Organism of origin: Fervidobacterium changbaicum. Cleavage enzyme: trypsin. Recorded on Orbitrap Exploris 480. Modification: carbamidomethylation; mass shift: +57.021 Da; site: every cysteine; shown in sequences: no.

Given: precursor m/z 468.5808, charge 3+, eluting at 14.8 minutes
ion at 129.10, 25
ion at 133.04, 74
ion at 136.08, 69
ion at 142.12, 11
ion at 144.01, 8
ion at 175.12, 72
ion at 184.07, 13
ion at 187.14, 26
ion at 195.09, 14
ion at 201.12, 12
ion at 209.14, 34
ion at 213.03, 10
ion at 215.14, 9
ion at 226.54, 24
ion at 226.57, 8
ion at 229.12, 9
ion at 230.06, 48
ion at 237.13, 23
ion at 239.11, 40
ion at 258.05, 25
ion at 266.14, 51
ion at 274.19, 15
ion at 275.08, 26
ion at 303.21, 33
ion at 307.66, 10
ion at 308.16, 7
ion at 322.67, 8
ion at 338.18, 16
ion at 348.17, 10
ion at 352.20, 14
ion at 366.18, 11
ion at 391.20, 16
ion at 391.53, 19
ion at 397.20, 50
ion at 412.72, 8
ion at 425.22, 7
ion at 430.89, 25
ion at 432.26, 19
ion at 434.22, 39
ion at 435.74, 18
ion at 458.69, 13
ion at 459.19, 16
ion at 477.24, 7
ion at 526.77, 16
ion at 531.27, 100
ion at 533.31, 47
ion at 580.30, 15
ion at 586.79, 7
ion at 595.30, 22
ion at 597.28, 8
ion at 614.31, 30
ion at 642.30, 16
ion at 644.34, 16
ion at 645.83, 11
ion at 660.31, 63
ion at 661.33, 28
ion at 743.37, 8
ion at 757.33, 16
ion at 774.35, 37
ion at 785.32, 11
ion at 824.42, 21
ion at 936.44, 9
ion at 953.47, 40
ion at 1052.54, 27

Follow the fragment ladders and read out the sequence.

A neutral mass of 1402.721 Da follows from the precursor at m/z 468.5808 with charge 3+.

y ladder from the C-terminus, baseline water + proton = 19.018:
y1 175.12: +156.10 = R
y2 303.21: +128.09 = K
y3 432.26: +129.05 = E
y4 533.31: +101.05 = T
y6 824.42: +291.11 = tentatively Q + Y, order unknown
y7 953.47: +129.05 = E
y8 1052.54: +99.07 = V
Beyond the last y ion, up to the whole peptide (MH+): 351.19 = an unassigned stretch

We read the b series from the N-terminus, starting from a proton (1.007):
b2 215.14: +214.13 = tentatively L/I + T, order unknown
b3 352.20: +137.06 = H
b5 580.30: +228.10 = tentatively D + L/I, or E + V, or M + P, or N + N, order unknown
b6 743.37: +163.07 = Y

The complement of y 533.31 lies 128.06 from b 743.37: Q

So far the sequence reads <gap 214.13>HVEYQTEKR, with masses in place of the unread parts.

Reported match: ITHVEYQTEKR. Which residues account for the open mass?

The gap of 214.13 is IT, calculated 214.132.
Its calculated mass is 1402.720 Da, and the precursor gives 1402.721.

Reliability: 0.99
Marked peaks: y1+ 175.12; Y immonium 136.08; y9+++ 397.20; y4+ 533.31; y7+ 953.47; y2+ 303.21; y8+ 1052.54; a2+ 187.14; y10+++ 430.89; y9++ 595.30; y6+ 824.42; y3+ 432.26; y5-NH3+ 644.34; y8++ 526.77; internal THV 338.18; b5+ 580.30; b3+ 352.20; y10++ 645.83; internal HVE 366.18; internal HVE-H2O 348.17; b2+ 215.14; y7-NH3+ 936.44; b6+ 743.37; y5-NH3++ 322.67; y6++ 412.72; y7++ 477.24; y9-NH3++ 586.79